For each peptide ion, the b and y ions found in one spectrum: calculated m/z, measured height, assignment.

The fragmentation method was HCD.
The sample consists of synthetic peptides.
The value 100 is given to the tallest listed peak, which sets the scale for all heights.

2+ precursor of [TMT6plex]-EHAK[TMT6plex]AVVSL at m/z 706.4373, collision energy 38
1094.672  1 [b6], 1053.662  7 [y8], 995.604  2 [b5], 916.603  7 [y7],
845.566  6 [y6], 640.890  16 [b8++], 597.374  55 [b7++], 567.309  9 [b3],
547.840  100 [b6++], 527.335  3 [y8++], 498.306  68 [b5++], 496.272  14 [b2],
462.787  22 [b4++], 359.213  23 [b1], 219.134  4 [y2], 110.071  2 [immonium H]

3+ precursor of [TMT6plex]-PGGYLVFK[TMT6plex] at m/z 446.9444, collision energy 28
735.497  5 [y4], 622.413  29 [y3], 604.329  3 [b4], 523.344  100 [y2],
376.276  17 [y1]

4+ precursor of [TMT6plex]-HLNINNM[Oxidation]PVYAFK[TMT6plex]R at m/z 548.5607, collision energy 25
1082.561  1 [b7], 935.526  2 [b6], 856.461  1 [y12++], 821.483  7 [b5],
799.440  8 [y11++], 742.898  30 [y10++], 707.440  8 [b4], 685.876  30 [y9++],
679.445  1 [y3], 628.855  17 [y8++], 594.356  21 [b3], 555.337  100 [y7++],
541.784  20 [b7++], 533.296  11 [y11+++], 506.811  4 [y6++], 495.601  4 [y10+++],
480.313  6 [b2], 468.267  23 [b6++], 457.587  4 [y9+++], 457.276  4 [y5++],
419.572  4 [y8+++], 411.245  20 [b5++], 370.560  5 [y7+++], 367.229  8 [b1],
354.224  16 [b4++], 340.226  12 [y3++], 297.682  41 [b3++], 240.660  1 [b2++]

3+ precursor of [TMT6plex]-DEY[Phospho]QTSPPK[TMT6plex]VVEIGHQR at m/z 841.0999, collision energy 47
1488.885  5 [y11], 1391.832  6 [y10], 1033.408  3 [b6], 937.521  10 [y8],
845.328  18 [b4], 838.453  13 [y7], 792.889  3 [b9++], 744.946  6 [y11++],
739.385  7 [y6], 717.269  30 [b3], 696.420  8 [y10++], 610.342  35 [y5],
497.258  21 [y4], 474.240  82 [b2], 440.236  11 [y3], 345.197  100 [b1],
303.178  16 [y2], 175.119  64 [y1]

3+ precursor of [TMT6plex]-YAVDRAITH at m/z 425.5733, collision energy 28
882.479  6 [y8], 811.442  1 [y7], 712.374  3 [y6], 678.366  18 [b4],
563.339  7 [b3], 560.322  100 [b8++], 509.798  29 [b7++], 464.271  14 [b2],
453.256  14 [b6++], 441.743  2 [y8++], 441.246  3 [y4], 417.737  16 [b5++],
406.225  3 [y7++], 393.234  3 [b1], 299.177  15 [y5++], 257.124  9 [y2],
156.077  63 [y1]

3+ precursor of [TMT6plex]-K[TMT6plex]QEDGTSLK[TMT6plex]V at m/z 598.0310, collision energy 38
1317.741  3 [b8], 1205.657  6 [y9], 1204.657  2 [b7], 1077.599  4 [y8],
959.556  7 [b4], 948.556  7 [y7], 844.529  2 [b3], 833.529  33 [y6],
776.508  4 [y5], 715.487  1 [b2], 675.460  12 [y4], 659.374  11 [b8++],
603.332  9 [y9++], 602.832  20 [b7++], 588.428  10 [y3], 587.428  5 [b1],
508.792  8 [b5++], 480.282  100 [b4++], 475.344  18 [y2], 422.768  18 [b3++],
358.247  8 [b2++], 294.718  1 [y3++], 294.218  8 [b1++]

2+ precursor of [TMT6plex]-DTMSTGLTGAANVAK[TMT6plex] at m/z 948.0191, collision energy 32
1550.841  18 [y14], 1519.762  21 [b14], 1448.725  26 [b13], 1349.657  31 [b12],
1318.753  31 [y12], 1235.614  25 [b11], 1231.721  24 [y11], 1164.577  30 [b10],
1130.673  40 [y10], 1093.540  19 [b9], 1073.652  15 [y9], 1036.518  36 [b8],
960.568  61 [y8], 935.471  57 [b7], 859.520  60 [y7], 822.386  45 [b6],
802.498  19 [y6], 765.365  34 [b5], 731.461  37 [y5], 664.317  41 [b4],
660.424  36 [y4], 577.285  50 [b3], 546.381  28 [y3], 447.313  77 [y2],
446.245  38 [b2], 376.276  100 [y1], 345.197  52 [b1]

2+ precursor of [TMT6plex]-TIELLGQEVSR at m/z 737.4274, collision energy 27
1299.736  8 [b10], 1212.704  6 [b9], 1143.637  20 [y10], 1113.635  20 [b8],
1030.553  21 [y9], 984.593  9 [b7], 901.510  30 [y8], 799.513  47 [b5],
788.426  26 [y7], 686.429  53 [b4], 675.342  45 [y6], 618.321  6 [y5],
573.345  74 [b3], 490.262  7 [y4], 444.302  51 [b2], 361.219  63 [y3],
331.218  100 [b1], 262.151  14 [y2], 175.119  61 [y1]

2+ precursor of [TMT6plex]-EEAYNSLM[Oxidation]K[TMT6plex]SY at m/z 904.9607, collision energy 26
1450.708  20 [y10], 1321.666  40 [y9], 1250.629  20 [y8], 1087.566  20 [y7],
1036.515  40 [b7], 973.523  20 [y6], 923.431  40 [b6], 836.399  60 [b5],
814.424  100 [b10++], 773.406  40 [y4], 770.908  100 [b9++], 722.356  60 [b4],
626.371  40 [y3], 559.292  80 [b3], 488.255  100 [b2], 359.213  60 [b1]

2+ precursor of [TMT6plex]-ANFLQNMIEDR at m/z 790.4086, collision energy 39
1405.698  9 [b10], 1290.671  3 [b9], 1279.610  12 [y10], 1165.567  6 [y9],
1161.629  6 [b8], 1048.545  16 [b7], 1018.499  11 [y8], 917.504  28 [b6],
905.415  10 [y7], 803.461  26 [b5], 777.356  10 [y6], 675.403  36 [b4],
663.313  7 [y5], 562.319  43 [b3], 532.273  6 [y4], 419.188  8 [y3],
415.250  30 [b2], 301.207  30 [b1], 290.146  47 [y2], 175.119  100 [y1]

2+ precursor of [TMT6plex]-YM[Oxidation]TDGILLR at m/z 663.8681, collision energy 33
1152.617  3 [b8], 1039.533  9 [b7], 934.503  2 [y8], 926.449  15 [b6],
787.467  7 [y7], 756.344  17 [b4], 686.420  18 [y6], 641.317  2 [b3],
571.393  100 [y5], 540.269  3 [b2], 401.287  4 [y3], 394.237  4 [y7++],
393.234  23 [b1], 288.203  5 [y2], 175.119  64 [y1]